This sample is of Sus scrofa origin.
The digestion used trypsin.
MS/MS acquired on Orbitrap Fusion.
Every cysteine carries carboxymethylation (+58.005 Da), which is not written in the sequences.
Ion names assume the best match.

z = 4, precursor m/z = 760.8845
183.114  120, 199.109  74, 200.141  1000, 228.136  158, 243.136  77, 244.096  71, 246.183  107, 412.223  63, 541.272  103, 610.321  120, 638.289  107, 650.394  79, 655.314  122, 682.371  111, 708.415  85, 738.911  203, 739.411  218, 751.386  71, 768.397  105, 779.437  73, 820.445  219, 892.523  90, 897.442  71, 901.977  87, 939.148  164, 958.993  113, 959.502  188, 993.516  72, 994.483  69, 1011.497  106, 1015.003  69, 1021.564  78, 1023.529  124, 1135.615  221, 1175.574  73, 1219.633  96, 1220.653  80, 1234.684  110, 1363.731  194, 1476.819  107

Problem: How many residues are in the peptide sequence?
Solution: 25 residues.

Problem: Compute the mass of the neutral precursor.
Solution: That works out to 3039.509 Da: (m/z − 1.00728) × 4.

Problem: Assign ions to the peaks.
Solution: 246.183 -> y2 +VK | 650.394 -> y5 +KFE | 779.437 -> y6 +E | 892.523 -> y7 +L | 1021.564 -> y8 +E | 1135.615 -> y9 +N | 1234.684 -> y10 +V | 1363.731 -> y11 +E | 682.371 -> y11^2 | 1476.819 -> y12 +L | 738.911 -> y12^2 | 820.445 -> y13^2 +Y | 901.977 -> y14^2 +Y | 958.993 -> y15^2 +N | 1023.529 -> y16^2 +E | 228.136 -> b2 +NI | 768.397 -> b7 | 1015.003 -> y16-NH3^2 | 200.141 -> a2 | 199.109 -> int(PT) | 243.136 -> int(LE) | 244.096 -> int(NE) | 412.223 -> int(PTVN) | 655.314 -> int(PTVNEN) | 739.411 -> y12^2 isotope | 959.502 -> y15^2 isotope

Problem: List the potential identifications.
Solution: NIPTVNENLENYYLEVNELEKFEVK
Probability: 0.99

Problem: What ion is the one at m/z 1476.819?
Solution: The signal at m/z 1476.819 is annotated y12: the last 12 residues (LEVNELEKFEVK), charge 1+.

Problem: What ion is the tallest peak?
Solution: Identity of m/z 200.141: a2 - the first 2 residues (NI), charge 1+, minus CO.